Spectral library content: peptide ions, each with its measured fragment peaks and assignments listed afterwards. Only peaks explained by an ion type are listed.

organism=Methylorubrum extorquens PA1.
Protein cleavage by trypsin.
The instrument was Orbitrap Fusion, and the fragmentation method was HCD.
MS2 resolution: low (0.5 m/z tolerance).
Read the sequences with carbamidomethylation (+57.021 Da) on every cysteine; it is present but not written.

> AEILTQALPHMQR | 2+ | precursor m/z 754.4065
175.3/7.4 <y1+>|201.2/22.7 <b2+>|314.1/52.8 <b3+>|
427.3/9.3 <b4+>|490.8/10.8 <y8++>|510.3/10.9 <b5-H2O+>|
571.5/5.3 <y4+>|597.9/8.5 <y10++>|638.4/6.1 <b6-H2O+>|
651.3/6.8 <y5-NH3+>|654.5/11.3 <y11++>|656.5/8.1 <b6+>|
668.4/100.0 <y5+>|669.4/17.6 <y5+ iso1>|709.3/9.1 <b7-H2O+>|
727.7/13.0 <b7+>|728.6/5.2 <b7+ iso1>|781.6/44.8 <y6+>|
782.5/11.7 <y6+ iso1>|852.5/35.7 <y7+>|963.5/7.4 <y8-NH3+>|
980.6/33.0 <y8+>|981.4/5.2 <y8+ iso1>|1064.6/8.2 <y9-NH3+>|
1081.5/52.5 <y9+>|1082.5/12.2 <y9+ iso1>|1194.8/10.5 <y10+>|
1307.8/5.9 <y11+>
Confidence: 0.99

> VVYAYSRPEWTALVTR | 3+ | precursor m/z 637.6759
136.2/5.8 <Imm-Y>|171.2/23.7 <a2+>|175.2/3.0 <y1+>|
199.2/8.3 <b2+>|276.2/1.2 <y2+>|488.4/1.8 <y4+>|
658.4/8.2 <y11++>|740.1/32.7 <y12++>|775.4/19.1 <y13++>|
839.5/1.2 <b7+>|857.2/100.0 <y14++>|906.7/7.1 <y15++>|
1072.7/3.4 <y9+>|1073.7/1.1 <y9+ iso1>
Confidence: 0.99

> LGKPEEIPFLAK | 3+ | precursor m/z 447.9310
129.2/45.8 <y1-H2O+>|147.2/32.4 <y1+>|218.1/35.8 <y2+>|
331.2/21.2 <y3+>|478.3/24.0 <y4+>|522.3/63.9 <y9++>|
557.3/13.5 <y5-H2O+>|575.3/100.0 <y5+>|576.3/32.5 <y5+ iso1>|
654.4/84.4 <b6+>|655.5/33.3 <b6+ iso1>
Confidence: 0.99